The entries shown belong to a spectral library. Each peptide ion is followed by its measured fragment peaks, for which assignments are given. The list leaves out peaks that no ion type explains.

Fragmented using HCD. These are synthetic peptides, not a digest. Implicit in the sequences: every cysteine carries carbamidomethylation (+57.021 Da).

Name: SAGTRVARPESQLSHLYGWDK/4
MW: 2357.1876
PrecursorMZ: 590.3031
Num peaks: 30
110.071 58 imm. H
129.102 38 y1-H2O+
130.086 20 y1-NH3+
131.081 10 a2+
136.076 12 imm. Y
147.113 23 y1+
159.076 6 b2+
159.091 11 imm. W
262.139 14 y2+
448.221 6 y3+
459.726 12 y7++
466.240 7 internal-QLSH
505.240 21 y4+
522.194 8 internal-YGWD
526.609 33 b15+++
564.305 14 b16+++
585.803 13 precursor-H2O++++
586.052 12 precursor-NH3++++
620.822 30 b12++
637.666 13 b18+++
668.303 46 y5+
677.367 21 b13++
711.876 36 b14-H2O++
720.881 100 b14++
738.035 29 b20+++
781.387 26 y6+
789.412 62 b15++
836.941 7 b16-H2O++
845.950 10 b16++
918.446 8 y7+
Estimated confidence: 99%

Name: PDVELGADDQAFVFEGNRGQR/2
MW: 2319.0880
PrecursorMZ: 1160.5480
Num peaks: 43
175.118 9 y1+
213.087 13 b2+
229.119 3 internal-VE
312.153 8 b3+
360.198 6 y3+
413.202 4 a4+
441.196 14 b4+
526.285 4 a5+
554.283 5 b5+
640.824 2 y11++
670.338 7 y6-NH3+
682.340 3 b7+
687.362 16 y6+
695.851 6 y12-H2O++
696.344 8 y12-NH3++
704.857 79 y12++
753.365 5 y13-H2O++
753.851 5 y13-NH3++
762.371 66 y13++
797.367 4 b8+
799.376 4 y7-NH3+
819.889 3 y14++
883.908 8 y16++
912.383 6 b9+
940.455 26 y17++
946.441 12 y8-NH3+
963.481 3 y8+
1004.982 4 y18++
1045.512 10 y9-NH3+
1054.509 100 y19++
1103.521 5 y20-NH3++
1112.043 3 y20++
1151.553 18 precursor-H2O++
1152.035 26 precursor-NH3++
1192.582 9 y10-NH3+
1263.617 6 y11-NH3+
1357.632 3 b13+
1391.683 8 y12-NH3+
1408.732 11 y12+
1523.744 7 y13+
1621.734 4 y14-NH3+
1749.777 8 y16-NH3+
1862.892 3 y17-NH3+
Estimated confidence: 99%